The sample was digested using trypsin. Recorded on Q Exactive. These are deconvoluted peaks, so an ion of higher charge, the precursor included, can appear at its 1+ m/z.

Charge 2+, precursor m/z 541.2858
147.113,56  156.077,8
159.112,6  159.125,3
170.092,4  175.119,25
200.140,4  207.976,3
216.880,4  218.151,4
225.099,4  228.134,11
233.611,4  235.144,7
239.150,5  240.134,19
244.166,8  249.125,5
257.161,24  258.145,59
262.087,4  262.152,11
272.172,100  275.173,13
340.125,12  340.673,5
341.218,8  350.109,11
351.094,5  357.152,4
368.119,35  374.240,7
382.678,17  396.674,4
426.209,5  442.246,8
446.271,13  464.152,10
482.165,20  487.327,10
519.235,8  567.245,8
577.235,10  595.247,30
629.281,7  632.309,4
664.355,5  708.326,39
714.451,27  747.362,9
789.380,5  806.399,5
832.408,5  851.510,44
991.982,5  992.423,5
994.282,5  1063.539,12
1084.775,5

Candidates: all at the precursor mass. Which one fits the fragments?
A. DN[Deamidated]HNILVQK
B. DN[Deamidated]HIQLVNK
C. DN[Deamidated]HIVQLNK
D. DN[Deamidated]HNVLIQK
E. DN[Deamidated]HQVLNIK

The answer is DN[Deamidated]HNILVQK, option A.

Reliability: 0.95
Fragment matches: y2-NH3 at 258.145; y1 at 147.113; y7 at 851.510; b6 at 708.326; b3 at 368.119; b5 at 595.247; y6 at 714.451; y2-H2O at 257.161; b4 at 482.165; y2 at 275.173; a3 at 340.125; b3-H2O at 350.109; internal NI at 228.134; b5-H2O at 577.235; y4 at 487.327; b4-H2O at 464.152; y4(2+) at 244.166; internal NIL at 341.218; y3 at 374.240; b3-NH3 at 351.094; b7-H2O at 789.380; internal NI-CO at 200.140